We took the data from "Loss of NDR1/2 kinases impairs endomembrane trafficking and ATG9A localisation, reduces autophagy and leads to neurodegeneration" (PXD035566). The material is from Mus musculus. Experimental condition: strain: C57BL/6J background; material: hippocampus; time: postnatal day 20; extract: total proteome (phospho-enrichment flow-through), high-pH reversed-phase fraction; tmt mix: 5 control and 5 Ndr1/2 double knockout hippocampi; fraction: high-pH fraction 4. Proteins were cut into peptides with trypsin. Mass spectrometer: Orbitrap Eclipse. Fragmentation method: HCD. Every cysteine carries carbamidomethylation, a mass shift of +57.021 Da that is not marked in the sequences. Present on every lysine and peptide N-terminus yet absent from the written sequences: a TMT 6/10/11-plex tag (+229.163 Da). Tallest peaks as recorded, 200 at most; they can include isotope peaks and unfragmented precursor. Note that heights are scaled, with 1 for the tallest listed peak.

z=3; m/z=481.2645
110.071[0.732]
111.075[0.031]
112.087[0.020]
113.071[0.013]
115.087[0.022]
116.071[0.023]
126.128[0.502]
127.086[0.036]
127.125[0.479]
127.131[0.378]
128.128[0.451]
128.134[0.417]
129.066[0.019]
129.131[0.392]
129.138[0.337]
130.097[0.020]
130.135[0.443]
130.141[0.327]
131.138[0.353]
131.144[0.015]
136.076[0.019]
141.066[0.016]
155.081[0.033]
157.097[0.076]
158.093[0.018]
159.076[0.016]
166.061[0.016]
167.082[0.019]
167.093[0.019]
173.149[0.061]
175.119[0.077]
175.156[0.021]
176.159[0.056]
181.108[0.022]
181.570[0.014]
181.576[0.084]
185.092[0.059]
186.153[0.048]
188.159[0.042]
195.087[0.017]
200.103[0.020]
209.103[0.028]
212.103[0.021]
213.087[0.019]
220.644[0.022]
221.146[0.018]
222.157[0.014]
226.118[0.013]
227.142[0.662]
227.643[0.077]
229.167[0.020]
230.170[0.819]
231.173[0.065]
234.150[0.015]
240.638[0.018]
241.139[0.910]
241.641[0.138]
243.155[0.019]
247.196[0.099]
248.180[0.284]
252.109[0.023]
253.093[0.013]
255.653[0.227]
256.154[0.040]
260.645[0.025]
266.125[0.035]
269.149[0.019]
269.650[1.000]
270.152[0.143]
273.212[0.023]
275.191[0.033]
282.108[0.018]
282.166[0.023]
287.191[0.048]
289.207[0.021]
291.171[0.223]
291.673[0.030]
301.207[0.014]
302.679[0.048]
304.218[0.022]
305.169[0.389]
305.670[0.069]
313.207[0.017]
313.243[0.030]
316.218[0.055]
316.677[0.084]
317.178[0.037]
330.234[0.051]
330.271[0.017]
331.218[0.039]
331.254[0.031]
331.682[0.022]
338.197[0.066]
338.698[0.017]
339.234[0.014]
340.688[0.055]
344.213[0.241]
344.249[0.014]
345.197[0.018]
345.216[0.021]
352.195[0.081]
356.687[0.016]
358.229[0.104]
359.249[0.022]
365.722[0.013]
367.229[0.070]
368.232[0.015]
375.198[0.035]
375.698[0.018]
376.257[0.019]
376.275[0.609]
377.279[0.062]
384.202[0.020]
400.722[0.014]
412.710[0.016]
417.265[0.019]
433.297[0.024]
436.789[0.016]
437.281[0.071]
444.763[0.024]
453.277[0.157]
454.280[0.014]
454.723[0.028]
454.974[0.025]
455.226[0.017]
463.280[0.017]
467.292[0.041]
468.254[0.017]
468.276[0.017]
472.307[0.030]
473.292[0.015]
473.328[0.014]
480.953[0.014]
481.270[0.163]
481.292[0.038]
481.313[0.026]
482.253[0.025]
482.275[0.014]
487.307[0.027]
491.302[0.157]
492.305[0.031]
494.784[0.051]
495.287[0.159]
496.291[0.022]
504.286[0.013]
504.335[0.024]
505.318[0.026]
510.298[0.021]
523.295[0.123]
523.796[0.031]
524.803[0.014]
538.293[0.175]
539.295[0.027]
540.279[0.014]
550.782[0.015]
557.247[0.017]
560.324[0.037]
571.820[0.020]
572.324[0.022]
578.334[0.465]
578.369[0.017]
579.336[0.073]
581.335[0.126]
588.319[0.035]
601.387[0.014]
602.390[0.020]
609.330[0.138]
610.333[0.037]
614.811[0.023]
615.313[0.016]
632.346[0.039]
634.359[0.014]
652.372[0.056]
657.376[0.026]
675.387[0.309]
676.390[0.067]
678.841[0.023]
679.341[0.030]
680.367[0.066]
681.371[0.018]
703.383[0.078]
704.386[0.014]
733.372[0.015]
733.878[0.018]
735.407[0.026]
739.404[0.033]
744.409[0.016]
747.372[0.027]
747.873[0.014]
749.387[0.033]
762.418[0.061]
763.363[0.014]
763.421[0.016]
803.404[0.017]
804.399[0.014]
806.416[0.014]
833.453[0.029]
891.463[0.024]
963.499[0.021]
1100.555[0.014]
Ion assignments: 376.275 [y1], 491.302 [y2], 578.334 [y3], 675.387 [y4], 338.197 [y4++], 762.418 [y5], 833.453 [y6], 287.191 [b1], 344.213 [b2], 241.139 [b3++], 538.293 [b4], 269.650 [b4++], 609.330 [b5], 305.169 [b5++], 680.367 [b6], 340.688 [b6++], 384.202 [b7++], 359.249 [y1-NH3], 473.292 [y2-H2O], 560.324 [y3-H2O], 657.376 [y4-H2O], 744.409 [y5-H2O], 260.645 [b4-H2O++], 331.682 [b6-H2O++], 749.387 [b7-H2O], 375.198 [b7-H2O++], 316.218 [a2], 453.277 [a3], 510.298 [a4], 581.335 [a5], 652.372 [a6], 129.066 [int(GA)], 141.066 [int(AS-H2O)], 157.097 [int(SP-CO)], 159.076 [int(AS)], 167.082 [int(SP-H2O)], 167.093 [int(GH-CO)], 185.092 [int(SP)], 195.087 [int(GH)], 200.103 [int(GAA)], 252.109 [int(GHG)], 266.125 [int(HGA)], 110.071 [imm H], 230.170 [cleaved tag], 126.128 [tag reporter], 127.125 [tag reporter], 127.131 [tag reporter], 128.128 [tag reporter], 128.134 [tag reporter], 129.131 [tag reporter], 129.138 [tag reporter], 130.135 [tag reporter], 130.141 [tag reporter], 131.138 [tag reporter], 131.144 [tag reporter], 111.075 [imm H iso1], 231.173 [cleaved tag iso1], 241.641 [b3++ iso1], 270.152 [b4++ iso1], 305.670 [b5++ iso1], 338.698 [y4++ iso1], 345.216 [b2 iso1], 375.698 [b7-H2O++ iso1], 377.279 [y1 iso1], 454.280 [a3 iso1], 492.305 [y2 iso1], 539.295 [b4 iso1], 579.336 [y3 iso1], 610.333 [b5 iso1], 676.390 [y4 iso1], 681.371 [b6 iso1], 763.421 [y5 iso1]
Candidates:
* GGHGAASPSDK, probability 0.99
Chemical formula: C55[13C]8H102N16[15N]2O20; Precursor mass error: -0.7 ppm; Protein match: Cytoskeleton-associated protein 4 (Ckap4, Q8BMK4); Residues: 11-21; Species: Mus musculus; Order taken from the database: none